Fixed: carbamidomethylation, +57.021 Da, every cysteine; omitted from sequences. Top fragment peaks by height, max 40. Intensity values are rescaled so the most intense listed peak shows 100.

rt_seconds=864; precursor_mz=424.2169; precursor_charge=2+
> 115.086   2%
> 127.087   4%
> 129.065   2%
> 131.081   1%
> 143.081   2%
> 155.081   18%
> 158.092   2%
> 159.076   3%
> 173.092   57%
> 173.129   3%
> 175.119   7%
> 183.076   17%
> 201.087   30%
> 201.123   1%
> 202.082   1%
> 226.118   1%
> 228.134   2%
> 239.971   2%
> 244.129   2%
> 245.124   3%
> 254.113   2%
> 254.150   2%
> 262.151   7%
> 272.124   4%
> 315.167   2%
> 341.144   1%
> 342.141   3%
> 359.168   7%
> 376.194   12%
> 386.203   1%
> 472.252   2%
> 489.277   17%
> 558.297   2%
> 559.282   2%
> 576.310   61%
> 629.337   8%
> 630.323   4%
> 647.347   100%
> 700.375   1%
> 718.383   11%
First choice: (+42.01)-SAASLNSR
Assignment confidence: 0.85
Modifications: acetylation on the N-terminus; Molecular formula: C33H58N12O14; Calculated monoisotopic mass: 846.4195 Da; Matched intensity: 92%; Cleavages seen: 7 of 7; Taxon: Bos taurus; Stretches of unproven order: none
Fragment annotation: 175.12 is y1 | 262.15 is y2 | 376.19 is y3 | 489.28 is y4 | 576.31 is y5 | 647.35 is y6 | 718.38 is y7 | 201.09 is b2 | 272.12 is b3 | 158.09 is y1-NH3 | 245.12 is y2-NH3 | 359.17 is y3-NH3 | 472.25 is y4-NH3 | 558.30 is y5-H2O | 559.28 is y5-NH3 | 629.34 is y6-H2O | 630.32 is y6-NH3 | 700.38 is y7-H2O | 183.08 is b2-H2O | 254.11 is b3-H2O | 341.14 is b4-H2O | 173.09 is a2 | 244.13 is a3 | 115.09 is int AA-CO | 131.08 is int AS-CO | 143.08 is int AA | 159.08 is int AS | 173.13 is int SL-CO | 201.12 is int SL | 202.08 is int NS | 228.13 is int LN | 315.17 is int SLN | 386.20 is int ASLN

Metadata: The sample was taken from Homo sapiens. Recorded for this sample: material: EGFR immunoprecipitate from colorectal cancer cells (in-gel digest); extract: EGFR immunoprecipitation, ~170 kDa gel band. The proteins were cleaved with trypsin. Acquired on Orbitrap Fusion with HCD.